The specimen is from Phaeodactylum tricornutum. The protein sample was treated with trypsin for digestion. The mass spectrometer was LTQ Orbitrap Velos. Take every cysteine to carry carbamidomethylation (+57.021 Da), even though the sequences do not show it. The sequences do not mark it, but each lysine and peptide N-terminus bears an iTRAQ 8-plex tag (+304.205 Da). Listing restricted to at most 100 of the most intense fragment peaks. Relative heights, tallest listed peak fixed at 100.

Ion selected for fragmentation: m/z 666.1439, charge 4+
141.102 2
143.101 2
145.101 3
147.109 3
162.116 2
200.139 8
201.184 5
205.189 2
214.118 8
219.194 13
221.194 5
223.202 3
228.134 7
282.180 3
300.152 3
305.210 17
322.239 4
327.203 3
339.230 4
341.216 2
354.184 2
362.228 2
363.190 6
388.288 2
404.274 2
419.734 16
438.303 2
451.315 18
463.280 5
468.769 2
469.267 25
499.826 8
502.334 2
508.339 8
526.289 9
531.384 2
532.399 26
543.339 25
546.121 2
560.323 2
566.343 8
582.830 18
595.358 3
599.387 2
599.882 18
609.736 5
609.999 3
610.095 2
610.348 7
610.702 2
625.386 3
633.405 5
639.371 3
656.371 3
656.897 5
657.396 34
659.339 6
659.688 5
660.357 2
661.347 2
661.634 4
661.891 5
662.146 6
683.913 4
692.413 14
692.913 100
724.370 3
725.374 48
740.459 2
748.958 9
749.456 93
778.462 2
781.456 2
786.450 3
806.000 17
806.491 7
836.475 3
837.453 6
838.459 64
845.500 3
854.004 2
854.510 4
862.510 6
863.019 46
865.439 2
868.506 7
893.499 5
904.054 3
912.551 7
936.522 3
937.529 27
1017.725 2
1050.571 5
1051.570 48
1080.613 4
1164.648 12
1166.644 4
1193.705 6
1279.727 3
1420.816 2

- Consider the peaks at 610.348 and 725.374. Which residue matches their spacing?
  The gap amounts to 115.026; the matching residue is aspartate (D) at residue mass 115.027.

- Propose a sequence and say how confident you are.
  {"GTFDLVNILADLSKDK": "99%"}

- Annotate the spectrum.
  451.315 = y1, 566.343 = y2, 499.826 = y3(2+), 543.339 = y4(2+), 599.882 = y5(2+), 657.396 = y6(2+), 692.913 = y7(2+), 749.456 = y8(2+), 806.000 = y9(2+), 863.019 = y10(2+), 912.551 = y11(2+), 463.280 = b2, 610.348 = b3, 725.374 = b4, 838.459 = b5, 937.529 = b6, 1051.570 = b7, 1164.648 = b8, 683.913 = y7-H2O(2+), 854.510 = y10-NH3(2+), 661.634 = precursor-H2O(4+), 661.891 = precursor-NH3(4+), 200.139 = int(NI-CO), 214.118 = int(VN), 228.134 = int(NI), 300.152 = int(LAD), 327.203 = int(LVN), 341.216 = int(NIL), 305.210 = tag ion, 662.146 = precursor-NH3(4+) 13C

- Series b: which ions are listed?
  b2, b3, b4, b5, b6, b7 and b8.

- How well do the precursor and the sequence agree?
  The error is -2.0 ppm, given a calculated m/z of 666.1452.

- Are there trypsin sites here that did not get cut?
  Number missed: 1, directly after K14.

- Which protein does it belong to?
  Phosphoglycerate kinase (PGK1, Q9M7P7), residues 374 to 389.